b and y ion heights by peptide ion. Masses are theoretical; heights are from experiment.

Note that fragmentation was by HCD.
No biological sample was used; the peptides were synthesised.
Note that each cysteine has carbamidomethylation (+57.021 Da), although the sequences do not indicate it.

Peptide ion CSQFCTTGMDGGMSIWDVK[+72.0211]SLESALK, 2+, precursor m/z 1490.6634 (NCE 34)
418.266/75 = y4
660.393/61 = y6
747.425/79 = y7
947.541/100 = y8
1046.609/59 = y9
1347.715/71 = y11

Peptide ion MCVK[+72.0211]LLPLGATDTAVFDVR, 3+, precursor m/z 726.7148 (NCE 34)
175.119/46 = y1
274.187/100 = y2
389.214/23 = y3
536.283/25 = y4
635.351/41 = y5
706.388/33 = y6
807.436/43 = y7
922.463/49 = y8
952.978/6 = b17^2+
1023.511/43 = y9
1094.548/13 = y10
1151.569/42 = y11
1264.653/8 = y12
1361.706/12 = y13

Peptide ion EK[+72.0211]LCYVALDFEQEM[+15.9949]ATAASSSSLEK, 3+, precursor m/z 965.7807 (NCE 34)
147.113/64 = y1
276.155/38 = y2
330.166/53 = b2
389.239/18 = y3
443.250/36 = b3
476.271/16 = y4
563.304/30 = y5
650.336/36 = y6
737.368/84 = y7
808.405/100 = y8
865.412/100 = b6
879.442/89 = y9
936.450/89 = b7
980.490/94 = y10
1051.527/76 = y11
1198.562/32 = y12
1227.046/32 = y22^2+
1327.605/26 = y13

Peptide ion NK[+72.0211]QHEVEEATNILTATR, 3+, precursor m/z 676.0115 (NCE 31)
175.119/26 = y1
276.167/9 = y2
281.171/2 = y5^2+
315.166/19 = b2
347.204/20 = y3
355.167/9 = b5^2+
394.735/1 = y7^2+
404.701/5 = b6^2+
443.225/3 = b3
448.251/69 = y4
469.222/18 = b7^2+
533.744/26 = b8^2+
545.299/2 = y10^2+
561.336/100 = y5
569.262/18 = b9^2+
580.284/5 = b4
619.786/12 = b10^2+
674.420/28 = y6
709.326/10 = b5
733.350/7 = b12^2+
788.462/25 = y7
808.395/19 = b6
856.434/1 = y15^2+
875.934/1 = b15^2+
889.510/14 = y8
937.437/21 = b7
960.547/9 = y9
1066.480/17 = b8
1089.590/4 = y10
1137.517/7 = b9
1218.632/1 = y11
1238.565/1 = b10
1352.608/3 = b11
1465.692/1 = b12